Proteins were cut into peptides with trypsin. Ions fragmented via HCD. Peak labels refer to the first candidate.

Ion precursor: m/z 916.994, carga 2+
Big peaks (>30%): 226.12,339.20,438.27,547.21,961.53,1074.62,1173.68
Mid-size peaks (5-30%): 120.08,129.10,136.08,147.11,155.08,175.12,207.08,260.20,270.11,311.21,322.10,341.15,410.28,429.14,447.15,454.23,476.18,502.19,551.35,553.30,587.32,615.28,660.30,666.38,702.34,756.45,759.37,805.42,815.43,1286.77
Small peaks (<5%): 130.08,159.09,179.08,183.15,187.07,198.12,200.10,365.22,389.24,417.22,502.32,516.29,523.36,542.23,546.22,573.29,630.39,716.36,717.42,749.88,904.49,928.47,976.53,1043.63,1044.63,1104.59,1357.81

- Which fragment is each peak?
  147.11 y1 +K
260.20 y2 +L
389.24 y3 +E
502.32 y4 +L
630.39 y6 +GA
717.42 y7 +S
961.53 y9 +PF
1074.62 y10 +I
1173.68 y11 +V
1286.77 y12 +L
1357.81 y13 +A
756.45 y15++ +PG
207.08 b1 +[Carbamyl]-Y
322.10 b2 +D
476.18 b4 +PG
547.21 b5 +A
660.30 b6 +L
759.37 b7 +V
129.10 y1-H2O
130.08 y1-NH3
179.08 a1
155.08 internal PG
226.12 internal PGA
270.11 internal DPG
339.20 internal PGAL
341.15 internal DPGA
438.27 internal PGALV
551.35 internal PGALVI
120.08 imm F
136.08 imm Y

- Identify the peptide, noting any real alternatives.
  1) [Carbamyl]-YDPGALVIPFSGALELK - high, 99%

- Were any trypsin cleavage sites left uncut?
  No.

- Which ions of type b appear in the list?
  b1, b2, b4, b5, b6 and b7.